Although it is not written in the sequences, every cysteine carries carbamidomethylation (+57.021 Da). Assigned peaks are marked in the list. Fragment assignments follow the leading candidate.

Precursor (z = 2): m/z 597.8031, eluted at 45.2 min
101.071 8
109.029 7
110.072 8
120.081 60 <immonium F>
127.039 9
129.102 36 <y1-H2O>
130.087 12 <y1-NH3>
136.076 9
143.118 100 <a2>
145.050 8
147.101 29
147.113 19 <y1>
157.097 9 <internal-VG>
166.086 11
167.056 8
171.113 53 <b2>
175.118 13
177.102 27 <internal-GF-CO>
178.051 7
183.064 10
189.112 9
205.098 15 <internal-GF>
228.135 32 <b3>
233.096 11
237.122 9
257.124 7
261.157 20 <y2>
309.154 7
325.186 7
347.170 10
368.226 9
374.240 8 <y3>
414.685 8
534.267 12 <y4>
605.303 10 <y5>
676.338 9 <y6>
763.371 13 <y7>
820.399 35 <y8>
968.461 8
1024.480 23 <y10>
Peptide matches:
* AVGFGSAACINK (confidence 99%)
Mods: only the fixed ones | Monoisotopic mass: 1193.5863 Da | Precursor error: +4.5 ppm | Explained intensity: 70% | Protein's organism: Chlamydomonas reinhardtii | Precursor neutral mass: 1193.592 Da | Cleavage: one end was not made by the enzyme | Order taken from the database: A1-V2

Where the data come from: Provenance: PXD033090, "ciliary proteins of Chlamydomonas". The sample was taken from Chlamydomonas reinhardtii. Sample conditions: strain: 21gr (CC-1690, mt+); genotype: wild type; material: cilia. The peptides result from digestion with trypsin. Fragmentation: HCD; instrument: Q Exactive HF.